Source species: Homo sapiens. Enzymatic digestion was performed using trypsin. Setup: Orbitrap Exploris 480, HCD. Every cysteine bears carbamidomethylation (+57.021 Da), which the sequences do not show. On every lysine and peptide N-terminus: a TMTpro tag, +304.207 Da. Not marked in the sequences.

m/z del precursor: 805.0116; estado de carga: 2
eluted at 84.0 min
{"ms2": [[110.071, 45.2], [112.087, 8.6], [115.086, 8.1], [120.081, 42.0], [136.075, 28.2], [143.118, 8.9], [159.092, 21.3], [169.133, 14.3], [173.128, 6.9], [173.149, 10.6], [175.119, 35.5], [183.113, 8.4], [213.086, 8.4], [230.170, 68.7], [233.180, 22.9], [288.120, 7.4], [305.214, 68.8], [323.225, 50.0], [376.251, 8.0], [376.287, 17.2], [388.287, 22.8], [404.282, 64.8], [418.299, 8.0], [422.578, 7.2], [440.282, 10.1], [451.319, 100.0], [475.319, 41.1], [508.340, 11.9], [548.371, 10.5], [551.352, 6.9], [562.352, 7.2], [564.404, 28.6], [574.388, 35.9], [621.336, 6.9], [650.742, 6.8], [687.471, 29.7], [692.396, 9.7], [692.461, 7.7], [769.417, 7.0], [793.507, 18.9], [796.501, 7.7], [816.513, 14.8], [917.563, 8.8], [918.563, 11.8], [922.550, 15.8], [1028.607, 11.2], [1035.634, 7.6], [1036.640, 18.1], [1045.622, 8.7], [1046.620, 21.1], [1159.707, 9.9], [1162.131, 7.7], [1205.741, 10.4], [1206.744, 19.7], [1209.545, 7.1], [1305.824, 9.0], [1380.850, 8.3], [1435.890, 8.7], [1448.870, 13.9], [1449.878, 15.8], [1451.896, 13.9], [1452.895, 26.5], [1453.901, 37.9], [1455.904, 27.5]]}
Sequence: VAVLETQLK [0.99]
Modifications: only the fixed ones
Molecular formula: C61[13C]14H131N13[15N]4O20
Error: -1.3 ppm
Explained intensity: 38%
From protein: KN motif and ankyrin repeat domain-containing protein 2 (KANK2, Q63ZY3)
Protein positions: 289-297
Taxon: Homo sapiens
Observed mass: 1608.009 Da
Peak annotations: 451.319 = y1; 564.404 = y2; 692.461 = y3; 793.507 = y4; 922.550 = y5; 1035.634 = y6; 1205.741 = y8; 404.282 = b1; 475.319 = b2; 574.388 = b3; 687.471 = b4; 816.513 = b5; 917.563 = b6; 1045.622 = b7; 376.287 = a1; 796.501 = parent-NH3^2; 305.214 = tag ion